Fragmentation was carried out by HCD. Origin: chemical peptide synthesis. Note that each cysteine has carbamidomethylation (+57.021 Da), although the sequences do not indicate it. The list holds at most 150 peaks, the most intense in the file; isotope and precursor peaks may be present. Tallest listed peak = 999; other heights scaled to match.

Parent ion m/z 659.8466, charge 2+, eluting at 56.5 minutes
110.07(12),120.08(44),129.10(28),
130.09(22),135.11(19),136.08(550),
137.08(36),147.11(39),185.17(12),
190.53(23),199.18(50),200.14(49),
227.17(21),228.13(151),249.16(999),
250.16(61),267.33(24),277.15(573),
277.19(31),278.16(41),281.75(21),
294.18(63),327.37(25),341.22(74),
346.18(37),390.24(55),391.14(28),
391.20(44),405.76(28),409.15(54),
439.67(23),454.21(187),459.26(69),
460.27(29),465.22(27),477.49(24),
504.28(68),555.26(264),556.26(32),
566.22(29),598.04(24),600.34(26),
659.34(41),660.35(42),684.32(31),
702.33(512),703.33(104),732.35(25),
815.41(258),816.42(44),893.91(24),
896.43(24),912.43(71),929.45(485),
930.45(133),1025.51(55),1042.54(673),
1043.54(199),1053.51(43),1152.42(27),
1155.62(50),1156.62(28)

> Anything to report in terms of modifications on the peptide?
None to report.

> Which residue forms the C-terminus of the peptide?
Residue: lysine (K).

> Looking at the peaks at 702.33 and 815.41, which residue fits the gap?
The distance between the peaks is 113.08, which fits the residue mass of leucine or isoleucine (L/I), 113.08.

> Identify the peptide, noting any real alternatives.
YLLNIFTCFK
Assignment confidence: 99%

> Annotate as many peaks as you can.
* 147.11 = y1
* 294.18 = y2
* 454.21 = y3
* 555.26 = y4
* 702.33 = y5
* 815.41 = y6
* 929.45 = y7
* 1042.54 = y8
* 1155.62 = y9
* 277.15 = b2
* 390.24 = b3
* 504.28 = b4
* 1025.51 = b8
* 129.10 = y1-H2O
* 130.09 = y1-NH3
* 684.32 = y5-H2O
* 912.43 = y7-NH3
* 600.34 = b5-NH3
* 249.16 = a2
* 199.18 = int(LL-CO)
* 200.14 = int(LN-CO)
* 227.17 = int(LL)
* 228.13 = int(LN)
* 341.22 = int(LLN)
* 391.14 = int(FTC-H2O)
* 409.15 = int(FTC)
* 120.08 = imm. F
* 136.08 = imm. Y
* 137.08 = imm. Y M+1
* 250.16 = a2 M+1
* 278.16 = b2 M+1
* 556.26 = y4 M+1
* 703.33 = y5 M+1
* 930.45 = y7 M+1
* 1043.54 = y8 M+1

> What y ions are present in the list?
y1, y2, y3, y4, y5, y6, y7, y8 and y9.